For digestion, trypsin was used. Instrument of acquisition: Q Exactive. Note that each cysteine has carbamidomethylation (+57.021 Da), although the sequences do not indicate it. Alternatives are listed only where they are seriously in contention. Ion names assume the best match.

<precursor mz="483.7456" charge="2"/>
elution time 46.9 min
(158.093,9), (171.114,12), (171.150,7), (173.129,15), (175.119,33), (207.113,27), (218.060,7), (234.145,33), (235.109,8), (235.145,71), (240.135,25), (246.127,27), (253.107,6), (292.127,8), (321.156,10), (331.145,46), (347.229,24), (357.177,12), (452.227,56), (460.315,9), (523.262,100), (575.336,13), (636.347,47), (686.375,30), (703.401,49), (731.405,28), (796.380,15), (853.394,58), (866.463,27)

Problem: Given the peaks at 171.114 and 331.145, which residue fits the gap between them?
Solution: A gap of 160.031 fits cysteine (C) with carbamidomethylation, residue mass 160.031.

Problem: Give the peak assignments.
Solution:
ion	m/z
y_1-NH3	158.093
b_2	171.114
y_1	175.119
int GC	218.060
y_2-NH3	321.156
b_3	331.145
y_4	452.227
y_5	523.262
y_6	636.347
y_7	796.380
y_8	853.394

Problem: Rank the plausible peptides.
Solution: LGCLAGGYR - 99%

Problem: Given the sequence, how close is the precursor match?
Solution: The calculated m/z equals 483.7449; accordingly, the error equals +1.4 ppm.

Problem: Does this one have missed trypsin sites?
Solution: Missed sites: 0.

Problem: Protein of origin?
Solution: cGMP-dependent protein kinase (THAPSDRAFT_12983, B8C8N9, Thalassiosira pseudonana), residues 425 to 433 (other genes whose proteins hold it: 1).

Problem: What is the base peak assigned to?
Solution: m/z 523.262 corresponds to y_5, i.e. the last 5 residues (AGGYR), charge 1+.